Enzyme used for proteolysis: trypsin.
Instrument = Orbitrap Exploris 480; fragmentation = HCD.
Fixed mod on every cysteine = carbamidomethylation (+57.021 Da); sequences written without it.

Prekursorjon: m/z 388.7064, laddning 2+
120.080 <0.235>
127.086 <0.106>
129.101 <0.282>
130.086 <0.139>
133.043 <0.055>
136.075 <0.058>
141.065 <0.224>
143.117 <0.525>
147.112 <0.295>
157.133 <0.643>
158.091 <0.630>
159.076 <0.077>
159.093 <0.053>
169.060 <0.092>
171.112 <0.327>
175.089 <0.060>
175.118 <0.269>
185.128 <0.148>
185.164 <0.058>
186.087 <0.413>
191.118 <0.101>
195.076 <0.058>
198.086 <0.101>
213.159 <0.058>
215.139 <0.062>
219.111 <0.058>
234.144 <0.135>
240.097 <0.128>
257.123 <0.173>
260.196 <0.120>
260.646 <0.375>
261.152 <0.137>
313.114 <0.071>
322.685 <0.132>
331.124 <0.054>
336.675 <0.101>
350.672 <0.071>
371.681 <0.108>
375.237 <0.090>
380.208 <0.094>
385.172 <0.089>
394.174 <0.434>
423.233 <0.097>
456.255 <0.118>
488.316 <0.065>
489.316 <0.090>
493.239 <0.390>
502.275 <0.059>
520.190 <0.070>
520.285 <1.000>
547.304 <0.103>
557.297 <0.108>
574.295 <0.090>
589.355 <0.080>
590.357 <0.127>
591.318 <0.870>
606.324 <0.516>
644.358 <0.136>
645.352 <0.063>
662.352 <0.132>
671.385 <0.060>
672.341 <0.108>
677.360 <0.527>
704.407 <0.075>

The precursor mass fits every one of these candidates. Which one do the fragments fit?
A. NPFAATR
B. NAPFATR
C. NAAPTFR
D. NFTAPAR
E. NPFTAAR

C

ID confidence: high
Ion assignments: 175.118 [y1], 423.233 [y3], 520.285 [y4], 260.646 [y4 2+], 591.318 [y5], 662.352 [y6], 186.087 [b2], 257.123 [b3], 502.275 [y4-H2O], 574.295 [y5-NH3], 169.060 [b2-NH3], 240.097 [b3-NH3], 158.091 [a2], 120.080 [Imm-F], 159.093 [a2 isotope]